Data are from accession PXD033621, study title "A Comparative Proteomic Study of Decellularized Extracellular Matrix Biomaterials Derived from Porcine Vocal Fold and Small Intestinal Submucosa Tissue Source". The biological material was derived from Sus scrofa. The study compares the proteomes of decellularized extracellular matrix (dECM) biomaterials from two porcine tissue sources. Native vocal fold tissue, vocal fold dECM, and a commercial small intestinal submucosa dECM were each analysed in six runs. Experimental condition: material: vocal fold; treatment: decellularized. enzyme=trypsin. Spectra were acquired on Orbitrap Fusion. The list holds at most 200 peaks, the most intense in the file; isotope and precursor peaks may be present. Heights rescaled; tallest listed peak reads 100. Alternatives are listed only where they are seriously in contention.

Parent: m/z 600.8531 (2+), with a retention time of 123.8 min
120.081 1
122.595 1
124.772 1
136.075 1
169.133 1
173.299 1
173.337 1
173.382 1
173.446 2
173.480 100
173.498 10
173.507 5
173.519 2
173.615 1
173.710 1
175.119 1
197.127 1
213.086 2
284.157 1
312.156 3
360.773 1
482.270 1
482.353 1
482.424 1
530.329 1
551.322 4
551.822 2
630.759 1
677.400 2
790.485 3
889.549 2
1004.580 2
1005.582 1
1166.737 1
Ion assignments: 175.119: y1 +R; 530.329: y4 +ELL; 677.400: y5 +F; 790.485: y6 +I; 889.549: y7 +V; 1004.580: y8 +D; 551.322: y9^2 +P; 197.127: b2 +VP; 312.156: b3 +D; 169.133: a2; 120.081: imm(F); 551.822: y9^2+i; 1005.582: y8+i
First choice: VPDVIFELLR (confidence 0.90)
Mass error: +0.2 ppm
Share of listed intensity explained: 15%
Backbone bonds with an ion: 7 of 9
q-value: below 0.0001
Precursor neutral mass: 1199.692 Da